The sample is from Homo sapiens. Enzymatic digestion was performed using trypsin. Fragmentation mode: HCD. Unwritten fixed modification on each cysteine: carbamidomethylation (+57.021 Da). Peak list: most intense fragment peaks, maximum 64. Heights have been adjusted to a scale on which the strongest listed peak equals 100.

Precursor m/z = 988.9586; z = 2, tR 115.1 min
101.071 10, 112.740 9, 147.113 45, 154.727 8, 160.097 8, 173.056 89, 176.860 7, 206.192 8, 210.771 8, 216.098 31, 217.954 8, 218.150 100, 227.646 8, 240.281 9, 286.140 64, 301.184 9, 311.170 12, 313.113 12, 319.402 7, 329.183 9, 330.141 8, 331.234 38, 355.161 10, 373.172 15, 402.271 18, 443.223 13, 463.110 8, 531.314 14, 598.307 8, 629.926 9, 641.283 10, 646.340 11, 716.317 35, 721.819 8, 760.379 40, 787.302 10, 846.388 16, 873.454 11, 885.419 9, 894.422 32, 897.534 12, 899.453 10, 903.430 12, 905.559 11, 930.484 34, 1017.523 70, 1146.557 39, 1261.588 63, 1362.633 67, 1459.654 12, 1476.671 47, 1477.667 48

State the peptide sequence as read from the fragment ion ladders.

With a charge of 2+, the precursor at m/z 988.9586 amounts to 1975.903 Da as a neutral molecule.

For the y series, read from the C-terminus and start from water plus a proton (19.018):
y1 147.113: +128.095 = K
y2 218.150: +71.037 = A
y3 331.234: +113.084 = L/I
y4 402.271: +71.037 = A
y5 531.314: +129.043 = E
y6 646.340: +115.026 = D
y7 760.379: +114.039 = N
y9 930.484: +170.105 = a gap that fits A + V, or G + L/I (order open)
y10 1017.523: +87.039 = S
y11 1146.557: +129.034 = E
y12 1261.588: +115.031 = D
y13 1362.633: +101.045 = T
y14 1476.671: +114.038 = N
What is left from the last y ion to MH+: 500.24 = a stretch that the mass alone does not identify

Series: b; read from: N-terminus; start: a proton (1.007):
b 173.056: +172.049 = a gap that fits D + G (order open)
b 286.140: +113.084 = L/I
b 373.172: +87.032 = S
b 716.317: +343.145 = a stretch that the mass alone does not identify

Joining the ladders at b 373.172 and y 1476.671: 128.07 = Q

Together the steps give [172.049]LSQNTDES[170.105]NDEALAK, with each open stretch written as its mass. Each L may be isoleucine.

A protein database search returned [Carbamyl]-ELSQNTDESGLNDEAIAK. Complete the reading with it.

- [Carbamyl]-E: calculated 172.048, observed 172.049
- GL: calculated 170.106, observed 170.105
The whole peptide comes to 1975.897 Da, against 1975.903 measured.

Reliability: confident
Fragment ions: 218.15 (y2), 173.06 (b1), 1017.52 (y10), 1362.63 (y13), 286.14 (b2), 1261.59 (y12), 1477.67 (y14 iso1), 1476.67 (y14), 147.11 (y1), 760.38 (y7), 1146.56 (y11), 331.23 (y3), 716.32 (b6), 930.48 (y9), 894.42 (y17-NH3 2+), 216.10 (internal SQ), 402.27 (y4), 846.39 (y16 2+), 373.17 (b3), 531.31 (y5), 443.22 (internal LSQN), 311.17 (internal LSQ-H2O), 1459.65 (y14-NH3), 646.34 (y6), 101.07 (immonium Q), 355.16 (b3-H2O), 329.18 (internal LSQ), 330.14 (internal SQN)